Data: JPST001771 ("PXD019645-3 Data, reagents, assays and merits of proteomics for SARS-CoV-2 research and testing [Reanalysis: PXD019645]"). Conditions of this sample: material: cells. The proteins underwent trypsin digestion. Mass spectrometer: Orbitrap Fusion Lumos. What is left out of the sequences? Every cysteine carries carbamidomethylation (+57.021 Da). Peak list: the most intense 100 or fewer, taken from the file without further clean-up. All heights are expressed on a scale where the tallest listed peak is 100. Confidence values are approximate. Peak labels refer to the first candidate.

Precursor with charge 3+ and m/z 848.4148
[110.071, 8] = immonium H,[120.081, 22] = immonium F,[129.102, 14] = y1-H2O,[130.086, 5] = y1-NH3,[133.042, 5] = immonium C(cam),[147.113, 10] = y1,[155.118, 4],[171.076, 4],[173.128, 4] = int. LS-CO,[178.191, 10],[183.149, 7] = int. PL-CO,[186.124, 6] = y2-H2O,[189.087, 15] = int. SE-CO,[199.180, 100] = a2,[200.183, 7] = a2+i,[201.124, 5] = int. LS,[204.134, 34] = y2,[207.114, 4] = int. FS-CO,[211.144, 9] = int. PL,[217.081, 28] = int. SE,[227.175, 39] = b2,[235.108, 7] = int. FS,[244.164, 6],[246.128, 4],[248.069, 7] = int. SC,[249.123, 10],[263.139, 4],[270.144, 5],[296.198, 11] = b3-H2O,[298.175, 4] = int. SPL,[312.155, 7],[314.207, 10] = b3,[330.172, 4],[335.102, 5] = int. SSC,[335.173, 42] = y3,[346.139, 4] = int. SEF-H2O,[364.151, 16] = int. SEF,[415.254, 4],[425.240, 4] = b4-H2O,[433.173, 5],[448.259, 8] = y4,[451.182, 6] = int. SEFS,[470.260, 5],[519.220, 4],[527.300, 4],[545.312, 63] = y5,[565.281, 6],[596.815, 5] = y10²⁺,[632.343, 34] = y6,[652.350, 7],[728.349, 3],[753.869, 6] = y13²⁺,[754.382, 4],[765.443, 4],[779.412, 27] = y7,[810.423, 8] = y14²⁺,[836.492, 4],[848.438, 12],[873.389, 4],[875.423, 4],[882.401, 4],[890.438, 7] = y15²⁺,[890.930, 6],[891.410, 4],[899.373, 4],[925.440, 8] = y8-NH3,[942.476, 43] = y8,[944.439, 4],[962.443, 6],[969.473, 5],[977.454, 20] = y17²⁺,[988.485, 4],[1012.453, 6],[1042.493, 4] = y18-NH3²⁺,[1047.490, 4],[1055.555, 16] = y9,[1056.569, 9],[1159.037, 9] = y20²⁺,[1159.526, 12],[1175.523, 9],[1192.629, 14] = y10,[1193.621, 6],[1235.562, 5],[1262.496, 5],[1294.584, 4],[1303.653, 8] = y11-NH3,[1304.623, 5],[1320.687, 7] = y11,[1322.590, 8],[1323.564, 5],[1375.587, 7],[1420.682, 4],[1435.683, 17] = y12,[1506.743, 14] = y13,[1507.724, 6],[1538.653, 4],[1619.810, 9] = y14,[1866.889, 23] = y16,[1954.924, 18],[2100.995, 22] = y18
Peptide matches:
1. LLSEFSSCLADQHLYFSPLMGK (secure)
Molecular formula: C115H175N27O34S2 | Explained intensity: 74% | Observed mass: 2542.223 Da | Residues the ladder does not order: none